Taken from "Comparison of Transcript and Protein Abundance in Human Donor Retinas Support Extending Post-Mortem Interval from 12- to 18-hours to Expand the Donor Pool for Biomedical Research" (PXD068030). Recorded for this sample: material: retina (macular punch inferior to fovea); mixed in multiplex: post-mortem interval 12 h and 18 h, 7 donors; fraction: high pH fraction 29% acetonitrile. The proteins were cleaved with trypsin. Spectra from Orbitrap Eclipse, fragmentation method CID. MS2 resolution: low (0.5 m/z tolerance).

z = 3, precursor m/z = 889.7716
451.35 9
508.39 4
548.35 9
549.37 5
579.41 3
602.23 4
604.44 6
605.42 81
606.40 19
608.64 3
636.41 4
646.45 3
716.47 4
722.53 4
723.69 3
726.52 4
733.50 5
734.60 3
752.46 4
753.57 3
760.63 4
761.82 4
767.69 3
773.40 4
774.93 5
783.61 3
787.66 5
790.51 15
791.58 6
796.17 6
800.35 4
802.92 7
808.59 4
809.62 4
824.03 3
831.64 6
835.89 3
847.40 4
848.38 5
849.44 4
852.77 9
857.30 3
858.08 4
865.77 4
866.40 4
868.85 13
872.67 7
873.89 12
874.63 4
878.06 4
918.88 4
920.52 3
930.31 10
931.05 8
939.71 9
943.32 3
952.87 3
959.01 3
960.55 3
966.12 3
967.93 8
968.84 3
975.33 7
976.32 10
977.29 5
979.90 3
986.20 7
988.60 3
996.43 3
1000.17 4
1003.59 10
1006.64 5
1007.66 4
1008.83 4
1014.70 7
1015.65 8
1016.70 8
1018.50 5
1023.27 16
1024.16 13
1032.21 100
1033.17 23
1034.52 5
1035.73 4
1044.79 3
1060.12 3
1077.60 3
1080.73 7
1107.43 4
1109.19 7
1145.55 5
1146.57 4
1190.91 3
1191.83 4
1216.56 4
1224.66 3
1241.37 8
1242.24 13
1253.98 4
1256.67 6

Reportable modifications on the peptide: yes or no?
Yes, report carbamidomethylation on C1, carbamidomethylation on C6 and a TMTpro tag on K21.

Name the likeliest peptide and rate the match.
C[Carbamidomethyl]HDFQC[Carbamidomethyl]ALLANLFASEGQPGK[TMTpro] (99%)

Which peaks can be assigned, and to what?
1032.21 = b18++; 605.42 = y3; 606.40 = y3 isotope; 1023.27 = b18-H2O++; 790.51 = y5; 451.35 = y1; 939.71 = b16++; 791.58 = y5 isotope; 1145.55 = b9; 733.50 = y4; 1006.64 = y7; 848.38 = b6; 1146.57 = b9 isotope; 1216.56 = b10; 508.39 = y2; 1007.66 = y7 isotope; 1077.60 = y8; 734.60 = y4 isotope; 1224.66 = y9

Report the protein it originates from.
Ester hydrolase C11orf54 (C11orf54, Q9H0W9), residues 149 to 169.

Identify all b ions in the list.
b6, b9, b10, b16 and b18.

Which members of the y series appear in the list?
y1, y2, y3, y4, y5, y7, y8 and y9.